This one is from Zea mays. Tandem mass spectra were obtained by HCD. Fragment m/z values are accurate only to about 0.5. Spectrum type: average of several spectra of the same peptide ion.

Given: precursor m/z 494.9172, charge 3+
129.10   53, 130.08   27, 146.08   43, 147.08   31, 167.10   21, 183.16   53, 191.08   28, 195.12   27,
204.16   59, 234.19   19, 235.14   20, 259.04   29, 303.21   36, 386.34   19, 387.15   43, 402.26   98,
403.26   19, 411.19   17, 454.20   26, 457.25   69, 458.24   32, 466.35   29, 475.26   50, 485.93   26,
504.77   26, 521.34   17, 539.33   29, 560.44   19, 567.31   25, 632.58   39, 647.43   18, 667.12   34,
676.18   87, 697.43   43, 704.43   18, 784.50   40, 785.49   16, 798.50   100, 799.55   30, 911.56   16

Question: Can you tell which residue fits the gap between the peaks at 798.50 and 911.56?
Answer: The peaks are 113.06 apart, matching leucine or isoleucine (L/I) with residue mass 113.08.

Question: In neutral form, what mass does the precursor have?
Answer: Neutral mass: 1481.730 Da; formula: (m/z − 1.00728) × 3.

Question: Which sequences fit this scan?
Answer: QM(ox)QAPITSAHPASK
Match confidence: 99%

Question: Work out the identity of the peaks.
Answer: 129.10 [y1-H2O] | 234.19 [y2] | 259.04 [b2-NH3] | 387.15 [b3-NH3] | 402.26 [y4] | 403.26 [y4 13C] | 457.25 [b4-H2O] | 475.26 [b4] | 504.77 [y10²⁺] | 521.34 [y5-H2O] | 539.33 [y5] | 697.43 [y7] | 798.50 [y8] | 799.55 [y8 13C] | 911.56 [y9]